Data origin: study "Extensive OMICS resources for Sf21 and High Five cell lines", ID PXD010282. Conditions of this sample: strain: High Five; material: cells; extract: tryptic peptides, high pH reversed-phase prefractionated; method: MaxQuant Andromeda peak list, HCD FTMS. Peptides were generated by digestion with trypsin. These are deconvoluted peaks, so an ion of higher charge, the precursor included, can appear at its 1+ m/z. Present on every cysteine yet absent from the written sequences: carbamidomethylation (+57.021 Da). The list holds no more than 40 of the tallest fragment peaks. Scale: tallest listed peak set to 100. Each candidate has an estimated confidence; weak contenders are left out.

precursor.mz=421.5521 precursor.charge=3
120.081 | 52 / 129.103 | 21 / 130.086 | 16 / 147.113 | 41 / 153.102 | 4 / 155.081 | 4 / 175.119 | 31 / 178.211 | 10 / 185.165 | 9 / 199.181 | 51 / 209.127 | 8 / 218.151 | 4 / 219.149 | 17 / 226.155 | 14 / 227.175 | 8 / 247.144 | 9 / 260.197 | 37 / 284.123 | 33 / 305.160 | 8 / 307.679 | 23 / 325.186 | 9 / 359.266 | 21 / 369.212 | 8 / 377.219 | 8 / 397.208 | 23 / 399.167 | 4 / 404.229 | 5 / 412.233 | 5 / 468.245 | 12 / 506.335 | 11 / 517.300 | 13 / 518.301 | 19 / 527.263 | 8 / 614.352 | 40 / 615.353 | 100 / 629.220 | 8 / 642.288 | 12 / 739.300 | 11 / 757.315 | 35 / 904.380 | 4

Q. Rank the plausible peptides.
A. KPWDDDFVLK
Assignment confidence: confident

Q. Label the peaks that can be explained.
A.
120.08 → imm. F
147.11 → y1+
260.20 → y2+
757.32 → b6+
129.10 → y1-H2O+
359.27 → y3+
130.09 → y1-NH3+
226.16 → b2+
642.29 → b5+
739.30 → b6-H2O+
506.34 → y4+
527.26 → b4+
629.22 → PWDDD internal
209.13 → b2-NH3+
412.23 → b3+
399.17 → PWD internal
904.38 → b7+

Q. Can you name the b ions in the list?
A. b2, b3, b4, b5, b6 and b7.

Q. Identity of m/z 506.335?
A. m/z: 506.335 | Ion: y4+ | Description: the last 4 residues (FVLK), charge 1+

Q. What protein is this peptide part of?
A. E3 ubiquitin-protein ligase (LOC118281573, A0A9R0EBW5, Spodoptera frugiperda), residues 1672 to 1681 (other genes whose proteins hold it: 2).

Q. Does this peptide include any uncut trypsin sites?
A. There are none.